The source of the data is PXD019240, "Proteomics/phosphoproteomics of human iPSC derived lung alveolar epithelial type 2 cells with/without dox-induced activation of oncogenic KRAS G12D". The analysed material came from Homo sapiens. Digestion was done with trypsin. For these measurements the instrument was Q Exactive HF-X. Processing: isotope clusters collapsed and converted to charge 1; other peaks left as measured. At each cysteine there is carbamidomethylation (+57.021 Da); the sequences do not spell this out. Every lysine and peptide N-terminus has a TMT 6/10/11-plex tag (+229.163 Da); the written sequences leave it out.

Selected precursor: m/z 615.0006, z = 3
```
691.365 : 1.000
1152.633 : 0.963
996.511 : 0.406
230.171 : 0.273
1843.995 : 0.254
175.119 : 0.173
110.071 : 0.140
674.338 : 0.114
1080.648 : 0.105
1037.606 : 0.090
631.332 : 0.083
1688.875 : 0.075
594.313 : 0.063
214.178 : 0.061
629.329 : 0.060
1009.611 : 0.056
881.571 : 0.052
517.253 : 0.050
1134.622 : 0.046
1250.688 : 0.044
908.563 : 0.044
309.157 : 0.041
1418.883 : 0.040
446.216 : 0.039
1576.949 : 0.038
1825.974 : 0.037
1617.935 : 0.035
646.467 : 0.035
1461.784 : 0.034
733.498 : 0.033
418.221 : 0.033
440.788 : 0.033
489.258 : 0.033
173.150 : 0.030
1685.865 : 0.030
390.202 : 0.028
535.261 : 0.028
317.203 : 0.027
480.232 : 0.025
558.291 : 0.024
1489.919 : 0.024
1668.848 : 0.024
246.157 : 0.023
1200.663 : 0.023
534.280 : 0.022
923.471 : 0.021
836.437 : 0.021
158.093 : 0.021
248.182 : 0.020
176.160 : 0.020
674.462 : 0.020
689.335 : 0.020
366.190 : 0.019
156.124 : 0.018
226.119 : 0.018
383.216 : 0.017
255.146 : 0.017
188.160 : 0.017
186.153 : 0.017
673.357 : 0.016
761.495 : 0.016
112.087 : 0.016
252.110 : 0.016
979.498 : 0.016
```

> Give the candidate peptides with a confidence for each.
SKSFEDPPNHAR
Estimated probability: 99%

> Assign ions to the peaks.
- imm. H, 110.07
- imm. R-NH3, 112.09
- y1-NH3, 158.09
- y1, 175.12
- intact tag, 230.17
- y2, 246.16
- internal-NH, 252.11
- internal-PPN, 309.16
- b1, 317.20
- y3-NH3, 366.19
- y3, 383.22
- internal-PPNH, 446.22
- y4-NH3, 480.23
- internal-PPNHA, 517.25
- y5, 594.31
- a2, 646.47
- y6-NH3, 674.34
- b2, 674.46
- y6, 691.37
- a3, 733.50
- b3, 761.50
- b4, 908.56
- a5, 1009.61
- b5, 1037.61
- b6-H2O, 1134.62
- b6, 1152.63

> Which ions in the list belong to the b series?
b1, b2, b3, b4, b5 and b6.

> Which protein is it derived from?
DNA (cytosine-5)-methyltransferase 1 (DNMT1, P26358), residues 1093 to 1104.

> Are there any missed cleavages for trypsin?
Missed after K2; count 1.